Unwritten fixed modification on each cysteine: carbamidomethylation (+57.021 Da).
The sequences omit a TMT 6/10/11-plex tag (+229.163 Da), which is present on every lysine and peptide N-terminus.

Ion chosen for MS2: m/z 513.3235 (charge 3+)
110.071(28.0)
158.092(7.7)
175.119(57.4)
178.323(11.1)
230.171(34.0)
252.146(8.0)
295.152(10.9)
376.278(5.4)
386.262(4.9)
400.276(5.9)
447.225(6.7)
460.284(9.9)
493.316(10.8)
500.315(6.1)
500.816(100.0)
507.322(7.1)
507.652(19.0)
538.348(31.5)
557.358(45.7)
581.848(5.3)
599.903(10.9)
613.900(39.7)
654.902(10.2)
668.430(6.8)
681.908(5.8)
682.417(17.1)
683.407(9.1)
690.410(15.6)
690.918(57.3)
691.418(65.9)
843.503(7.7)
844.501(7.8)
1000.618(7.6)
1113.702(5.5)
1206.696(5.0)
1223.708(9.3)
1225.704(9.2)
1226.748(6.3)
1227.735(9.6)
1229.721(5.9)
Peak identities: {"imm H": 110.071, "y1-NH3": 158.092, "y1": 175.119, "tag ion": 230.171, "y2-NH3": 295.152, "b2": 400.276, "b5²⁺": 500.816, "parent-H2O³⁺": 507.322, "parent-NH3³⁺": 507.652, "y4": 538.348, "b6²⁺": 557.358, "b7²⁺": 613.900, "b8²⁺": 682.417, "b5": 1000.618, "b6": 1113.702}
Assignment: GIKQDLIHR
Match confidence: 0.99
Could also be: n/a
Modifications: only the fixed ones | Chemical formula: C63[13C]8H122N18[15N]2O17 | Intensity explained: 57% | Bonds covered: 5 of 8 | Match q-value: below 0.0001 | From protein: SAP domain-containing ribonucleoprotein (SARNP, P82979) | Protein positions: 29-37 | Organism: Homo sapiens | Order taken from the database: G1-I2, K3-D5

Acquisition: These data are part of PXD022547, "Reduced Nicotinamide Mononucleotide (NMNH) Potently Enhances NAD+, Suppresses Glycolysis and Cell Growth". Organism of origin: Homo sapiens. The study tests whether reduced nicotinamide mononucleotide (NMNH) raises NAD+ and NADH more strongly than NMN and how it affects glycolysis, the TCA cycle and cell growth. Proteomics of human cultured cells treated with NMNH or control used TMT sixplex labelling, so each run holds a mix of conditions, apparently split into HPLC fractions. Sample conditions: material: cultured cells. Digestion: trypsin. Mass spectrometer Orbitrap Fusion Lumos, fragmentation HCD.